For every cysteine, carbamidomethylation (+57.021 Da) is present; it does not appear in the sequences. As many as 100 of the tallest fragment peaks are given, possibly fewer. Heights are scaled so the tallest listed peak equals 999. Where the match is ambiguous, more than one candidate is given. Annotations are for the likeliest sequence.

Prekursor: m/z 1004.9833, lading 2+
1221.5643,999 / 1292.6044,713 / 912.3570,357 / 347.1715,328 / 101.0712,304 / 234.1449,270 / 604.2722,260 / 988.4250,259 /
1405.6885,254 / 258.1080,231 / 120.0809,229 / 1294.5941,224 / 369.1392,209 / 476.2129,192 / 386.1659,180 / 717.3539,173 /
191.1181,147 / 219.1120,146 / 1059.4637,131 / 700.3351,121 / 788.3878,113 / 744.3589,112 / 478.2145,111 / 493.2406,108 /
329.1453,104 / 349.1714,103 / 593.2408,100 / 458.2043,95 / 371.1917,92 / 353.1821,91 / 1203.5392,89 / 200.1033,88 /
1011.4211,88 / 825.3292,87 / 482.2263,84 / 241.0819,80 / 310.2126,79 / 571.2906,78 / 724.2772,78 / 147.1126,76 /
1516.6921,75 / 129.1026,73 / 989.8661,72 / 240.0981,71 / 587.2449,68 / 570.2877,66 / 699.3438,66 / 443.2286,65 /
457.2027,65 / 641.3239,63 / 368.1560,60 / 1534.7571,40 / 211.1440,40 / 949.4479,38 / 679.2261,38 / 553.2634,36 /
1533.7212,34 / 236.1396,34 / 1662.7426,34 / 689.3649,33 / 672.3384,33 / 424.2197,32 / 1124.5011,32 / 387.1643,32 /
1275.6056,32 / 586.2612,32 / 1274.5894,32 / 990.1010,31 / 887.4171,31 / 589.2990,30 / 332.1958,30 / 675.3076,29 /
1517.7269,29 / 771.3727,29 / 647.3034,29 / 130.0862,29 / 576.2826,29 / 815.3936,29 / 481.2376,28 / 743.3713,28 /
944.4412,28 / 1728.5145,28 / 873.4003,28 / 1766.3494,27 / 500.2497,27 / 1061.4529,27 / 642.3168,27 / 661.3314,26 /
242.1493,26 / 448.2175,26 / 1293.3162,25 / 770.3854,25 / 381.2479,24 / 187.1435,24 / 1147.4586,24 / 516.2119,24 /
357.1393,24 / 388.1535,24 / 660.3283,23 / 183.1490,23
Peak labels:
y1 +K: 147.1126
y2 +S: 234.1449
y3 +N(deam): 349.1714
y4 +E: 478.2145
y5 +D: 593.2408
y6 +M: 724.2772
y7 +T: 825.3292
y8 +S: 912.3570
y9 +V: 1011.4211
y10 +L: 1124.5011
y11 +P: 1221.5643
y12 +A: 1292.6044
y13 +I: 1405.6885
b2 +FA: 219.1120
b3 +Q: 347.1715
b4 +E: 476.2129
b5 +Q: 604.2722
b6 +I: 717.3539
b7 +A: 788.3878
y1-H2O: 129.1026
y1-NH3: 130.0862
y11-H2O: 1203.5392
y12-H2O: 1274.5894
y16-NH3^2+: 887.4171
b4-H2O: 458.2043
b5-H2O: 586.2612
b5-NH3: 587.2449
b6-H2O: 699.3438
b6-NH3: 700.3351
b7-H2O: 770.3854
b7-NH3: 771.3727
a2: 191.1181
a4: 448.2175
a6: 689.3649
internal-PL-CO: 183.1490
internal-AQ: 200.1033
internal-PL: 211.1440
internal-QE-H2O: 240.0981
internal-QI: 242.1493
internal-QE: 258.1080
internal-PLV: 310.2126
internal-AQE: 329.1453
internal-EQI-H2O: 353.1821
internal-QEQ-H2O: 368.1560
internal-EQI: 371.1917
internal-APLV: 381.2479
internal-QEQ: 386.1659
internal-AQEQ: 457.2027
imm(Q): 101.0712
imm(F): 120.0809
First choice: FAQEQIAPLVSTMDEN(deam)SK
Estimated confidence: confident, 99%
Formula: C86H137N21O32S | Monoisotopic mass: 2007.9459 Da | Cleavages seen: 16 of 17 | Protein match: Short/branched chain specific acyl-CoA dehydrogenase, mitochondrial (ACADSB, P45954) | Position in protein: 71-88

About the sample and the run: The biological source of the sample is Homo sapiens. Experimental condition: method: Q Exactive, LC-MS/MS. Cleavage enzyme: trypsin. Note that fragmentation was by HCD.